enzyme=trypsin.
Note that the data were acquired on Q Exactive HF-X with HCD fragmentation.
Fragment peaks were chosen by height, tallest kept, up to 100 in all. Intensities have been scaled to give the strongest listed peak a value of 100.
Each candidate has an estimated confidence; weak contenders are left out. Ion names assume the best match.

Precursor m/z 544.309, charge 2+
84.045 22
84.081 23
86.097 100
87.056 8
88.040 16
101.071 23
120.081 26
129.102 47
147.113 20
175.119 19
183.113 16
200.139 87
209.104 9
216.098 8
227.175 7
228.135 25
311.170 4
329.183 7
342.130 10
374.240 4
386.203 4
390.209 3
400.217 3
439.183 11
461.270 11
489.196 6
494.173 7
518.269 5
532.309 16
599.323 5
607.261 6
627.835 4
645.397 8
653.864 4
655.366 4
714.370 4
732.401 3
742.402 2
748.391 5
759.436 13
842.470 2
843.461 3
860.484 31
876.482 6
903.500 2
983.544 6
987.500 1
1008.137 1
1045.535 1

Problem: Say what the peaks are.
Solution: 147.113 is y1; 374.240 is y3; 461.270 is y4; 532.309 is y5; 645.397 is y6; 759.436 is y7; 860.484 is y8; 228.135 is b2; 329.183 is b3; 129.102 is y1-18; 842.470 is y8-18; 843.461 is y8-17; 311.170 is b3-18; 87.056 is a1; 200.139 is a2; 216.098 is internal-TN; 386.203 is internal-NLAS; 400.217 is internal-TNLA; 84.081 is imm K-17; 86.097 is imm L/I

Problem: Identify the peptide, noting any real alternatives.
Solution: NLTNLASNIK - secure, 99%

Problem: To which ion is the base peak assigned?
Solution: It is imm L/I at m/z 86.097: the immonium ion of leucine or isoleucine.

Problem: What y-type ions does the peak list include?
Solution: y1, y3, y4, y5, y6, y7 and y8.

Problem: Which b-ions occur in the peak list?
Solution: b2 and b3.

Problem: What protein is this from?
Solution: Zinc finger and BTB domain containing 10 (Zbtb10, E9Q8X5), residues 500 to 509.